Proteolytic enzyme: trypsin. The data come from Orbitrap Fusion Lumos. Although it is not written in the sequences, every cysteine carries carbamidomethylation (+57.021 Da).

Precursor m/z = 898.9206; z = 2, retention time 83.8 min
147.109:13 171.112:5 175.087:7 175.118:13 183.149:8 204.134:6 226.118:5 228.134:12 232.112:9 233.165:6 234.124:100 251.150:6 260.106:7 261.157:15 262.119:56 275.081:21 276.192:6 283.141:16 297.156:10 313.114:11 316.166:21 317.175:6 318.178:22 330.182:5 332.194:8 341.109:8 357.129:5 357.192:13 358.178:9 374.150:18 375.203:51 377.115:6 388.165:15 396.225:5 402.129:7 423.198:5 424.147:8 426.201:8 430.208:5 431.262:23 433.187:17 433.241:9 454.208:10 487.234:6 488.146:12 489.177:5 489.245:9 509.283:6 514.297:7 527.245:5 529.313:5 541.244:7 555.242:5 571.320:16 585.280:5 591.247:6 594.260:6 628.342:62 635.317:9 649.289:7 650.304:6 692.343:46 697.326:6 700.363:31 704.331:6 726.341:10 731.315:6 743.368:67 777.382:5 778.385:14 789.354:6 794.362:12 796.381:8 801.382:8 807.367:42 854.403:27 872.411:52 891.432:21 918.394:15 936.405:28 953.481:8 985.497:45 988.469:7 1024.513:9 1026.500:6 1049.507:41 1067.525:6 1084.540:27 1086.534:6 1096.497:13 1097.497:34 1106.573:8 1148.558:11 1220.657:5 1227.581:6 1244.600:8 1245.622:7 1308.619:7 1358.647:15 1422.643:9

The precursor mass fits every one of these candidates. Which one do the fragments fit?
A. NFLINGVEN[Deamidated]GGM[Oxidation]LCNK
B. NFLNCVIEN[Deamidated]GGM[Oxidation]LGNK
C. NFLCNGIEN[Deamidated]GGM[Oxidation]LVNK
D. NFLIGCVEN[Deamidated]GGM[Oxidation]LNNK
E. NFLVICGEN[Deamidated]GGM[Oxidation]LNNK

Choice B, NFLNCVIEN[Deamidated]GGM[Oxidation]LGNK. Matched b and y fragment ions: 4 for A, 14 for B, 6 for C, 6 for D and 6 for E.

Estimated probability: 99%
Fragment annotation: a2 (234.124), y8-CH4SO (743.368), y7-CH4SO (628.342), b2 (262.119), y9-CH4SO (872.411), b3 (375.203), y7 (692.343), y10-CH4SO (985.497), y8 (807.367), y10 (1049.507), y9 (936.405), y4 (431.262), y3 (318.178), internal-NCV (374.150), y6-CH4SO (571.320), internal-LNC (388.165), y2 (261.157), y13-CH4SO (1358.647), y9-H2O (918.394), b3-H2O (357.192), y11 (1148.558), b4 (489.245), b3-NH3 (358.178), y6 (635.317), y13 (1422.643), y12-CH4SO (1244.600), b5 (649.289), y5-CH4SO (514.297), internal-N[Deamidated]GGM[Oxidation] (377.115), internal-LNCV (487.234), b6-NH3 (731.315)